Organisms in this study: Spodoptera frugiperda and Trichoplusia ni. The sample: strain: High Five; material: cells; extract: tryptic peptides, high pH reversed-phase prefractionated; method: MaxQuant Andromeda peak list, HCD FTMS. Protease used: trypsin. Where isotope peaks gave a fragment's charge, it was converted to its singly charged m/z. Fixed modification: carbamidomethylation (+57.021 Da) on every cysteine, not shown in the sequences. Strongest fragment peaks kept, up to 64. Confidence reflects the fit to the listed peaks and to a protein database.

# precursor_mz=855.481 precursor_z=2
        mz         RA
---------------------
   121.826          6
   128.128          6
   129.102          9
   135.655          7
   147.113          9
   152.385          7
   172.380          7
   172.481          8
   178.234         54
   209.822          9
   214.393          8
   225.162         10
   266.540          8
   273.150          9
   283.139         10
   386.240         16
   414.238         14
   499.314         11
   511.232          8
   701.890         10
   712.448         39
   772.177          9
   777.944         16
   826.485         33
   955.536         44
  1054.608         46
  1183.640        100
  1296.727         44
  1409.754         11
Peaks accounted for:
y1 +K	147.113
y6	712.448
y7 +N	826.485
y8 +E	955.536
y9 +V	1054.608
y10 +E	1183.640
y11 +I	1296.727
b5	414.238
b4-H2O	283.139
a2	129.102
a5	386.240
First choice: GVSGLIEVENPNRVVK
Confidence in the match: 90%
Lower-ranked matches: none found
PTMs: none
Calculated mass: 1708.9472 Da
Intensity explained: 64%
Cleavages seen: 7 of 15
Measured neutral mass: 1708.947 Da
Residues the ladder does not order: G1-L5, P11-V15